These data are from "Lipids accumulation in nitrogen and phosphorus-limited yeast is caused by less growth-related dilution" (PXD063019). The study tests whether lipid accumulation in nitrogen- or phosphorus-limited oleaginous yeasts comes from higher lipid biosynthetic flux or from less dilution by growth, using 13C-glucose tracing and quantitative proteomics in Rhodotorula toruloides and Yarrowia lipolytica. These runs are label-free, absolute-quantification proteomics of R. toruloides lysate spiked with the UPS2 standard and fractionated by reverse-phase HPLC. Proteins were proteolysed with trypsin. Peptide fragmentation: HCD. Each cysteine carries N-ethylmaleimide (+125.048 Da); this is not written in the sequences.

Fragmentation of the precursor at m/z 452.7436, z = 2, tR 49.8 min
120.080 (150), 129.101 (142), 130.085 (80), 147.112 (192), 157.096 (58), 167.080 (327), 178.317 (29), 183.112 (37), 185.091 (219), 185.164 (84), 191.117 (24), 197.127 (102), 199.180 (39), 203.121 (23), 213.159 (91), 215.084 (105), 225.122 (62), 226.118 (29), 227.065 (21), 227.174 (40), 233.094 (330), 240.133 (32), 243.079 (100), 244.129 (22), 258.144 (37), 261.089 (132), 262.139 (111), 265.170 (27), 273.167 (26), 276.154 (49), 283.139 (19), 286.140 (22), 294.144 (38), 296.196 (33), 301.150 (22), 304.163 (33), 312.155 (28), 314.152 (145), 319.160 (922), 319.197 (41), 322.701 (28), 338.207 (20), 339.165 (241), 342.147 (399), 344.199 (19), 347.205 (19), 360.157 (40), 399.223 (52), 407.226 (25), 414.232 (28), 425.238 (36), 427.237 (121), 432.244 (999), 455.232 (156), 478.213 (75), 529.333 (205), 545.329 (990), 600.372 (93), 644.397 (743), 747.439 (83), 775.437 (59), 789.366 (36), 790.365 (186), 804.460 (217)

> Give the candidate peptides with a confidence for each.
EMVLLGDK
Probability correct: 99%

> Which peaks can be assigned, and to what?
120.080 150 ?
129.101 142 y1-H2O
130.085 80 y1-NH3
147.112 192 y1
157.096 58 ?
167.080 327 ?
178.317 29 ?
183.112 37 ?
185.091 219 ?
185.164 84 int VL-CO
191.117 24 ?
197.127 102 ?
199.180 39 int LL-CO
203.121 23 ?
213.159 91 int VL
215.084 105 ?
225.122 62 ?
226.118 29 ?
227.065 21 ?
227.174 40 int LL
233.094 330 a2
240.133 32 ?
243.079 100 b2-H2O
244.129 22 y2-H2O
258.144 37 ?
261.089 132 b2
262.139 111 y2
265.170 27 ?
273.167 26 y5²⁺
276.154 49 ?
283.139 19 ?
286.140 22 int LGD
294.144 38 ?
296.196 33 ?
301.150 22 y3-H2O
304.163 33 ?
312.155 28 ?
314.152 145 ?
319.160 922 y3
319.197 41 ?
322.701 28 y6²⁺
338.207 20 ?
339.165 241 ?
342.147 399 b3-H2O
344.199 19 int MVL
347.205 19 ?
360.157 40 b3
399.223 52 int LLGD
407.226 25 ?
414.232 28 y4-H2O
425.238 36 ?
427.237 121 ?
432.244 999 y4
455.232 156 b4-H2O
478.213 75 ?
529.333 205 ?
545.329 990 y5
600.372 93 ?
644.397 743 y6
747.439 83 ?
775.437 59 y7
789.366 36 ?
790.365 186 ?
804.460 217 ?